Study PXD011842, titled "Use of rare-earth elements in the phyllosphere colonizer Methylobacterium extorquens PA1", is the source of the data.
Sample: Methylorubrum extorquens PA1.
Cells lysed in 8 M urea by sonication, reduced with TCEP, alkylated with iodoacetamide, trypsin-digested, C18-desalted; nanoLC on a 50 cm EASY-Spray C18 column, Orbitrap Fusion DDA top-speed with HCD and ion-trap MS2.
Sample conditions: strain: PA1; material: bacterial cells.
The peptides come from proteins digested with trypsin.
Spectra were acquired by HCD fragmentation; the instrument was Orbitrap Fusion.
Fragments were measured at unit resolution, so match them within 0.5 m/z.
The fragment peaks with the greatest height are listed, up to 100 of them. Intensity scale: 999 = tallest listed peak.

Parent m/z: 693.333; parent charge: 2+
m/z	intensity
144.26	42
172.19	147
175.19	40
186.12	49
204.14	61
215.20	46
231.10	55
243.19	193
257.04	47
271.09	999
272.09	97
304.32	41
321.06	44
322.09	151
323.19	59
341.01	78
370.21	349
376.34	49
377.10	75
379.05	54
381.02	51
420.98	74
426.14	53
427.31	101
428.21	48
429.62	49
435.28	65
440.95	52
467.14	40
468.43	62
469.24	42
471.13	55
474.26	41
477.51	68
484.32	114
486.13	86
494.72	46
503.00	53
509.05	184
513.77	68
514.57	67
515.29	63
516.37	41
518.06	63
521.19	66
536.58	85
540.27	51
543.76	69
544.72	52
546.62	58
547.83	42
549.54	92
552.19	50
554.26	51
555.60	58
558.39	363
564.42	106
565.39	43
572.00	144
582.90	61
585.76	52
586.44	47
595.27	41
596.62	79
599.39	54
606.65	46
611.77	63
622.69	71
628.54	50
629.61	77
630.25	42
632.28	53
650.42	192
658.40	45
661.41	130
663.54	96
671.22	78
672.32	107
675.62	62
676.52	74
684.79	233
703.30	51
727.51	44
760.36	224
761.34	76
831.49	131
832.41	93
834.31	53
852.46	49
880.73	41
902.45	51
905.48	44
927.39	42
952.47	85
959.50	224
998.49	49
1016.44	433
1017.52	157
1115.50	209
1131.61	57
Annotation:
- y2+, 204.14
- y5+, 469.24
- y7+, 703.30
- y8+, 760.36
- y9+, 831.49
- y10+, 902.45
- y11+, 959.50
- y12+, 1016.44
- y12++, 509.05
- y13+, 1115.50
- y13++, 558.39
- b2+, 172.19
- b3+, 271.09
- b4+, 370.21
- b5+, 427.31
- b6+, 484.32
- y2-H2O+, 186.12
- y12-H2O+, 998.49
- y13-H2O++, 549.54
- a3+, 243.19
- y8+ iso1, 761.34
- y12+ iso1, 1017.52
Candidate: (carb)-GAVVGGAAGSM(ox)AGHGK
P(correct): 0.90
Other possibilities: -
Molecular formula: C55H92N20O20S
Calculated monoisotopic mass: 1384.6517 Da
Matched intensity: 45%
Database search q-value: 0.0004
Neutral mass: 1384.651 Da
Residues the ladder does not order: G1-A2, S10-M11, A12-H14, G15-K16